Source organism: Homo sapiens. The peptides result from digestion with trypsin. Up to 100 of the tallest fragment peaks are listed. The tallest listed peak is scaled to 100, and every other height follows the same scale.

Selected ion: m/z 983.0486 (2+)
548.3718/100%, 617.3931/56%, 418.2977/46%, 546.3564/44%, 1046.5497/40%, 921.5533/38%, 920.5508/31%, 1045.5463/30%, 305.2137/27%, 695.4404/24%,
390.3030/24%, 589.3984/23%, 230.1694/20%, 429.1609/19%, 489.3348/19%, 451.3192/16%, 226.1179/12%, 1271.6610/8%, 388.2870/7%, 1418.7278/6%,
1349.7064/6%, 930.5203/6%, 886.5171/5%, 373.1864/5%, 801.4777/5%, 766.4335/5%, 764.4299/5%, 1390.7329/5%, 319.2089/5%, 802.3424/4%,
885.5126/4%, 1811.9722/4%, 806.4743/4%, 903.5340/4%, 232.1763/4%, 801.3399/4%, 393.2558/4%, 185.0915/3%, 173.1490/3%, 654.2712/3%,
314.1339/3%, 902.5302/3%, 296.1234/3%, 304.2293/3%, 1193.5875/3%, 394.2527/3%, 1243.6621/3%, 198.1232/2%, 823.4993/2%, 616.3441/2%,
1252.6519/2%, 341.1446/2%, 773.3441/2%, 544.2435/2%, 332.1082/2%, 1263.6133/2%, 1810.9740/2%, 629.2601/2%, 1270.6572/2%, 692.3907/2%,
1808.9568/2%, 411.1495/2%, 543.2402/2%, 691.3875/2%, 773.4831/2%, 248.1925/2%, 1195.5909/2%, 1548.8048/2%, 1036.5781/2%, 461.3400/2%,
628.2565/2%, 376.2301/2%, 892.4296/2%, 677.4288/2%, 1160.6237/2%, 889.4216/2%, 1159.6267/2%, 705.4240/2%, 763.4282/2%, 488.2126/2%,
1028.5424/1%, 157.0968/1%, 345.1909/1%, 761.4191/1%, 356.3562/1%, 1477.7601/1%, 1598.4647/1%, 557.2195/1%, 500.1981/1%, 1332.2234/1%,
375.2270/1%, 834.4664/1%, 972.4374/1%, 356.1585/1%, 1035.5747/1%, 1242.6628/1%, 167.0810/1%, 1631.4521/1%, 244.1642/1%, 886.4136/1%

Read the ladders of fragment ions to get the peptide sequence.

From precursor m/z 983.0486 and charge 2+, the neutral mass comes to 1964.083 Da.

Here is the y series, read from the C-terminus and starting from water plus a proton (19.018):
y1 451.3192: +432.3014 = K(+304.21)
y2 548.3718: +97.0526 = P
y3 695.4404: +147.0686 = F
y4 823.4993: +128.0589 = Q
y5 920.5508: +97.0515 = P
y6 1035.5747: +115.0239 = D
From the last y ion to the whole peptide (MH+): 929.52 = residues left unassigned

b series, N-terminal residue first, counted from a proton (1.007):
b1 418.2977: +417.2904 = L/I with the terminal +304.21
b2 489.3348: +71.0371 = A
b3 546.3564: +57.0216 = G
b4 617.3931: +71.0367 = A
b6 801.4777: +184.0846 = possibly P + S
b7 930.5203: +129.0426 = E
b8 1045.5463: +115.0260 = D
b10 1270.6572: +225.1109 = possibly P + Q
(MH+ - H2O) less the final b ion: 676.42 = residues left unassigned

So far the sequence reads (tmtpro)-LAGA[184.0846]EDPQFPK(tmtpro), with masses in place of the unread parts. Any L could be I.

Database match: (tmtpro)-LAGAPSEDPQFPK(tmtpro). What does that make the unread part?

The gap of 184.0846 is PS, calculated 184.085.
Peptide mass: 1964.086 Da (calculated).

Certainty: confident, 99%
Peak annotations:
548.3718 y2
617.3931 b4
418.2977 b1
546.3564 b3
920.5508 y5
1045.5463 b8
305.2137 tag ion
695.4404 y3
390.3030 a1
589.3984 a4
429.1609 int(PSED)
489.3348 b2
451.3192 y1
226.1179 int(PQ)
930.5203 b7
373.1864 int(PQF)
801.4777 b6
806.4743 y4-NH3
185.0915 int(PS)
654.2712 int(PSEDPQ)
314.1339 int(PSE)
902.5302 a7
296.1234 int(PSE-H2O)
198.1232 int(PQ-CO)
823.4993 y4
1252.6519 b10-H2O
341.1446 int(DPQ)
332.1082 int(SED)
1270.6572 b10
773.4831 a6
461.3400 a2
677.4288 y3-H2O
488.2126 int(DPQF)
157.0968 int(PS-CO)
1035.5747 y6
1242.6628 a10
167.0810 int(PS-H2O)